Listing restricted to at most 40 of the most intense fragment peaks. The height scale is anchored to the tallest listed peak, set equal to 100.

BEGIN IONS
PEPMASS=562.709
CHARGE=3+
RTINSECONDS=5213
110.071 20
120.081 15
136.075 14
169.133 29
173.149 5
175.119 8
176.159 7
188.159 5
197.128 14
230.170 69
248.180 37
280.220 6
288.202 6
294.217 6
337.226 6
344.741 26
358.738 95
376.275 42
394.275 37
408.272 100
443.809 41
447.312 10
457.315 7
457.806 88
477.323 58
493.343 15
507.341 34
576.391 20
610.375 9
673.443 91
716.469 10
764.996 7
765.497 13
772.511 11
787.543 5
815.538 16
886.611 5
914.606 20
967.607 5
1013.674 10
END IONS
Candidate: [TMT6plex]-K[TMT6plex]EVVVPVTK[TMT6plex]
Probability: 99%
PTMs: a TMT 6/10/11-plex tag on the N-terminus, a TMT 6/10/11-plex tag on K1 and a TMT 6/10/11-plex tag on K9; Chemical formula: C70[13C]12H143N14[15N]3O19; Matched intensity: 71%; Bond coverage: 8 of 8; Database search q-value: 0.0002; Protein match: Echinoderm microtubule-associated protein-like 1 (Eml1, Q05BC3); Protein's organism: Mus musculus; Residues the ladder does not order: none
Peak labels:
| m/z | ion |
|---|---|
| 169.133 | int VP-CO |
| 197.128 | int VP |
| 230.170 | tag ion |
| 294.217 | b1++ |
| 337.226 | y4++ |
| 358.738 | b2++ |
| 376.275 | y1 |
| 408.272 | b3++ |
| 457.806 | b4++ |
| 477.323 | y2 |
| 507.341 | b5++ |
| 576.391 | y3 |
| 673.443 | y4 |
| 716.469 | b2 |
| 772.511 | y5 |
| 787.543 | a3 |
| 815.538 | b3 |
| 886.611 | a4 |
| 914.606 | b4 |
| 1013.674 | b5 |

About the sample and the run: Species: Mus musculus. Enzyme: trypsin. Instrument = Q Exactive; fragmentation = HCD.